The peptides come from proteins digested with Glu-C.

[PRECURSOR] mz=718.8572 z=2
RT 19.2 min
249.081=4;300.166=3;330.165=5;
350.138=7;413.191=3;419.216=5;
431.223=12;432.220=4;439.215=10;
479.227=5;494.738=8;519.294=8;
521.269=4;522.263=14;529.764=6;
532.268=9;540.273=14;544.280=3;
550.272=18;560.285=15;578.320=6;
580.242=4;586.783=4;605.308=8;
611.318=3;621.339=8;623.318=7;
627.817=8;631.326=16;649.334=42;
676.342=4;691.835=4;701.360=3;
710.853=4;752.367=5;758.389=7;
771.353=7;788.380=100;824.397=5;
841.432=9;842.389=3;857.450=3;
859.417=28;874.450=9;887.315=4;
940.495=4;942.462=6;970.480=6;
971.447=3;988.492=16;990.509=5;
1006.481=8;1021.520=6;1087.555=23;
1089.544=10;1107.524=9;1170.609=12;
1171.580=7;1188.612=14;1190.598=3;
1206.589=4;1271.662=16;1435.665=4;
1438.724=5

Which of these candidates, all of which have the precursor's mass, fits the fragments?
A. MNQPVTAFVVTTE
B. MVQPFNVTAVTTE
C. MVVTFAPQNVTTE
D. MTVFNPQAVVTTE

Candidate C: MVVTFAPQNVTTE.

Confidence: confident
Ions assigned: 788.380: y7, 859.417: y8, 1006.481: y9, 1107.524: y10, 1206.589: y11, 649.334: b6, 874.450: b8, 988.492: b9, 1087.555: b10, 1188.612: b11, 771.353: y7-NH3, 842.389: y8-NH3, 560.285: b5-H2O, 631.326: b6-H2O, 970.480: b9-H2O, 971.447: b9-NH3, 1170.609: b11-H2O, 1171.580: b11-NH3, 1271.662: b12-H2O, 621.339: a6, 540.273: int. PQNVT